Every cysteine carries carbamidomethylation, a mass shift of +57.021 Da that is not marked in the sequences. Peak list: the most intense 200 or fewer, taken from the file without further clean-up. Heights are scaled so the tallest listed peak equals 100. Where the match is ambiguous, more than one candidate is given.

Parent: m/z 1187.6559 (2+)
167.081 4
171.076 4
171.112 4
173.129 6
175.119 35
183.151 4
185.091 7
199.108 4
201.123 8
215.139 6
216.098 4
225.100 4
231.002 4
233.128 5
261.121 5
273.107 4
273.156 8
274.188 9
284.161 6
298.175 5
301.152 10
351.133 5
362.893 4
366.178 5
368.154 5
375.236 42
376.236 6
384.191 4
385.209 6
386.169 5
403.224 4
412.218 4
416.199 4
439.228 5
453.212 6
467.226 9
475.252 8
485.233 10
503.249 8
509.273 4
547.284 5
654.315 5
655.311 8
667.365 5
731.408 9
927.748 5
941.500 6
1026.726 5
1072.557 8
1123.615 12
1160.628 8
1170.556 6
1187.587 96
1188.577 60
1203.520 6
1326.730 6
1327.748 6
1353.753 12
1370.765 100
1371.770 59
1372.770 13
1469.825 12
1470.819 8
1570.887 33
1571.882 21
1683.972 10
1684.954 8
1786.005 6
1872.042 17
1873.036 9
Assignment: TTSGGVSTITVPLTTNIAIGDTVR (90%)
Precursor mass error: +9.3 ppm
Precursor neutral mass: 2373.297 Da
Fragment matches: 171.112 internal-IG, 173.129 internal-TV-CO, 175.119 y1, 185.091 b2-H2O, 201.123 internal-TV, 215.139 internal-TI, 216.098 internal-TN, 274.188 y2, 298.175 internal-TVP, 301.152 internal-SGGV, 375.236 y3, 376.236 y3 iso1, 386.169 b5-H2O, 475.252 a6, 485.233 b6-H2O, 503.249 b6, 547.284 y5, 731.408 y7, 941.500 y9-NH3, 1160.628 y11, 1353.753 y13-NH3, 1370.765 y13, 1371.770 y13 iso1, 1372.770 y13 iso2, 1469.825 y14, 1470.819 y14 iso1, 1570.887 y15, 1571.882 y15 iso1, 1683.972 y16, 1872.042 y18, 1873.036 y18 iso1

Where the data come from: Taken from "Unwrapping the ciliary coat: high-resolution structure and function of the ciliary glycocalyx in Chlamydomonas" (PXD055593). Biological source: Chlamydomonas reinhardtii. The study characterises the ciliary glycocalyx of Chlamydomonas reinhardtii, whose main component is the mucin-like glycoprotein FMG1B, using cryo-EM, cryo-ET and proteomics, and compares wild type with fmg1b and fmg1a-fmg1b mutants. The runs deposited here are in-source CID LC-MS/MS analyses of isolated cilia from the wild-type strain, used to identify N-glycosites of FMG1B. Sample conditions: strain: M32; genotype: wild type; material: isolated cilia. Digested with trypsin. MS/MS on Q Exactive HF, fragmentation by HCD.